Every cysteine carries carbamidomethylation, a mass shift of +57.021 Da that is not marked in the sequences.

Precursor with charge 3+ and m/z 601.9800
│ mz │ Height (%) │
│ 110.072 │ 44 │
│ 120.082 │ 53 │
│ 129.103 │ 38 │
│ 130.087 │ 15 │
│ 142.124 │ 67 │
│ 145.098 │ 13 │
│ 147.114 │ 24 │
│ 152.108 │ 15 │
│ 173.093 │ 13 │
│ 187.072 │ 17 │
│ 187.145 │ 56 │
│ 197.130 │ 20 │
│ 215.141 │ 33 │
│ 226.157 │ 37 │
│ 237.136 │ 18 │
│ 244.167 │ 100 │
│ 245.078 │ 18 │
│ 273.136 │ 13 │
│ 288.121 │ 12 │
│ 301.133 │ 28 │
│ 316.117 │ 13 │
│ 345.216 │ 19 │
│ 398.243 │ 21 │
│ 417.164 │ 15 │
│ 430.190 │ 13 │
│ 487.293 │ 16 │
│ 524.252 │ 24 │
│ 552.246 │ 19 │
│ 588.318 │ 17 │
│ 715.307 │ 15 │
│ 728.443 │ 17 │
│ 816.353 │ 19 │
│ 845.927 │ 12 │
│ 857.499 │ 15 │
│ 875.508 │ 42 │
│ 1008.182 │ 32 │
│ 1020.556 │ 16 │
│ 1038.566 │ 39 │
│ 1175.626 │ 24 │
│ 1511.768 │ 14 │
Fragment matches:
110.072,H immonium
120.082,F immonium
129.103,y1-H2O
130.087,y1-NH3
145.098,int(TA-CO)
147.114,y1
173.093,int(TA)
187.072,int(AD)
187.145,a2
197.130,b2-H2O
215.141,b2
226.157,y2-H2O
237.136,int(VH)
244.167,y2
245.078,int(DE)
273.136,int(HY-CO)
288.121,int(TAD)
301.133,int(HY)
316.117,int(ADE)
345.216,y3
398.243,y4-H2O
417.164,int(TADE)
487.293,y5
588.318,y10++
728.443,y7
845.927,y15++
857.499,y8-H2O
875.508,y8
1020.556,y9-H2O
1038.566,y9
1175.626,y10
Interpretation: ITADEVHYFLQAATPK [good, 90%]
PTMs: none
Formula: C83H126N20O25
Precursor error: -1.2 ppm
Intensity explained: 79%
Cleavages seen: 10 of 15
Source protein: Pleckstrin (PLEK, P08567)
Location: 318-333
Neutral mass: 1802.918 Da

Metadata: Taxonomy: Homo sapiens. Fragmentation was carried out by HCD.